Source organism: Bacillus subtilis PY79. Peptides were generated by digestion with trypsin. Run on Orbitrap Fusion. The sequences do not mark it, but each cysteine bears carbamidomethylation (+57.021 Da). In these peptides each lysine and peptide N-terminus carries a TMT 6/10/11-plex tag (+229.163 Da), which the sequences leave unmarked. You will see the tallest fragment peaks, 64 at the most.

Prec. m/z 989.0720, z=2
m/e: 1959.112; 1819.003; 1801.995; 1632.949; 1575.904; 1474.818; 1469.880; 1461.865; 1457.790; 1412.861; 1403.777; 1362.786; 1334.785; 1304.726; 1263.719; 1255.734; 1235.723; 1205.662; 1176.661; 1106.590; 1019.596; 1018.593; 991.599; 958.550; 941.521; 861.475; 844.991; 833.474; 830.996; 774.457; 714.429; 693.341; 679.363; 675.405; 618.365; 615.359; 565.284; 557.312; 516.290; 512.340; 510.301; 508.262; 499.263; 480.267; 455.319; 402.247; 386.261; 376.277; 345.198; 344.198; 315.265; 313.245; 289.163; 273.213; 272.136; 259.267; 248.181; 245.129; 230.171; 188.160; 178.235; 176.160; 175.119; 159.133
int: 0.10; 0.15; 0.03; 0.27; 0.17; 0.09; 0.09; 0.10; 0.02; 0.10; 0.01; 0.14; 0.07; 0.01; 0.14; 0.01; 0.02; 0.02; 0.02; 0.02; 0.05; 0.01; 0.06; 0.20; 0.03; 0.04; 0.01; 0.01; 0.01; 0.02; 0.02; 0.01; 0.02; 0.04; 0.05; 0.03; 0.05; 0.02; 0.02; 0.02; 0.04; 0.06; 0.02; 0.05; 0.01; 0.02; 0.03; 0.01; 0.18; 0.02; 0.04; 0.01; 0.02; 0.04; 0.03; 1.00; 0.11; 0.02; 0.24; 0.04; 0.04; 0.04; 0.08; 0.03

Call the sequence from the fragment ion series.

The neutral mass calculated from the precursor m/z 989.0720 and charge 2+ is 1976.129 Da.

For the y series, read from the C-terminus and start from water plus a proton (19.018):
y1 175.119: +156.101 = R
y2 289.163: +114.044 = N
y3 402.247: +113.084 = L/I
y4 516.290: +114.043 = N
y5 615.359: +99.069 = V
y6 714.429: +99.070 = V
y8 958.550: +244.121 = a gap that could be F + P, or L/I + M
y10 1412.861: +454.311 = a gap that could be K(+229.16) + P
y11 1469.880: +57.019 = G
y12 1632.949: +163.069 = Y
Subtract the last y ion from the whole peptide (MH+): 344.19 = D with the terminal +229.16

Start at 1.007 (a proton) and follow the b series from the N-terminus:
b1 345.198: +344.191 = D with the terminal +229.16
b2 508.262: +163.064 = Y
b3 565.284: +57.022 = G
b5 1019.596: +454.312 = a gap that could be K(+229.16) + P
b7 1263.719: +244.123 = a gap that could be F + P, or L/I + M
b8 1362.786: +99.067 = V
b9 1461.865: +99.079 = V
b10 1575.904: +114.039 = N
Whole peptide (MH+, less water) minus the last b ion: 383.22 = an unresolved gap

That gives DYG<gap 454.312><gap 244.123>VVNLNR; these steps do not settle the rest. L stands for leucine or isoleucine, which have the same mass.

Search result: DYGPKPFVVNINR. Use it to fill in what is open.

454.312: PK[TMT6plex], 454.311 by calculation
244.123: PF, 244.121 by calculation
Calculated mass 1976.125 Da; observed 1976.129 Da.

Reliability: almost certain
Peaks accounted for: 1632.949 is y12, 230.171 is whole tag, 958.550 is y8, 345.198 is b1, 1575.904 is b10, 1263.719 is b7, 1362.786 is b8, 1461.865 is b9, 1412.861 is y10, 1469.880 is y11, 175.119 is y1, 1334.785 is a8, 508.262 is b2, 991.599 is a5, 565.284 is b3, 480.267 is a2, 1019.596 is b5, 675.405 is YGPK internal, 272.136 is y2-NH3, 615.359 is y5, 941.521 is y8-NH3, 245.129 is PF internal, 1235.723 is a7, 344.198 is PFV internal, 499.263 is y4-NH3, 714.429 is y6, 289.163 is y2, 512.340 is GPK internal, 516.290 is y4, 402.247 is y3, 557.312 is PFVVN internal, 455.319 is PK internal, 844.991 is b11²⁺